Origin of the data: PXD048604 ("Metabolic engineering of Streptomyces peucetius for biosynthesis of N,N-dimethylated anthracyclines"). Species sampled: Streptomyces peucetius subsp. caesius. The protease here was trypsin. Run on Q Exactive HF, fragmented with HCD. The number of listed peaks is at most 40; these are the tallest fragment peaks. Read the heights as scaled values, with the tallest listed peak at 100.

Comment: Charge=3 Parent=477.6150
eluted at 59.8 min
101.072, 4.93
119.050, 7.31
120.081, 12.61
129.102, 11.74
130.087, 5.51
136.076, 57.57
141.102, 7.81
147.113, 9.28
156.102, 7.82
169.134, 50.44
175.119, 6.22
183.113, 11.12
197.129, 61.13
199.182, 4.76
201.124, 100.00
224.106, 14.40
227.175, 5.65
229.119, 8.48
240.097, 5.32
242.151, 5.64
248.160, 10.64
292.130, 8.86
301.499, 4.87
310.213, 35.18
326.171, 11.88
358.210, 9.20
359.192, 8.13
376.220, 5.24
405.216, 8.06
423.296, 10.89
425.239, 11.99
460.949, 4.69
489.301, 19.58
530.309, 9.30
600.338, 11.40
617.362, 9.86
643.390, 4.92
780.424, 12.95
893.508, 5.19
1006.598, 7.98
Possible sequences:
1) DLPVILYQIQTK (99%)
Mods: none
Formula: C67H111N15O19
Monoisotopic mass: 1429.8181 Da
Matched intensity: 84%
Measured neutral mass: 1429.823 Da
Assignments:
101.07 → immonium Q
129.10 → y1-H2O
130.09 → y1-NH3
136.08 → immonium Y
147.11 → y1
169.13 → int PV-CO
197.13 → int PV
199.18 → int IL-CO
201.12 → a2
227.18 → int IL
229.12 → b2
242.15 → int QI
248.16 → y2
292.13 → int YQ
310.21 → int LPV
326.17 → b3
358.21 → y3-H2O
359.19 → y3-NH3
376.22 → y3
405.22 → int LYQ
423.30 → int LPVI
425.24 → b4
489.30 → y4
600.34 → y5-NH3
617.36 → y5
780.42 → y6
893.51 → y7
1006.60 → y8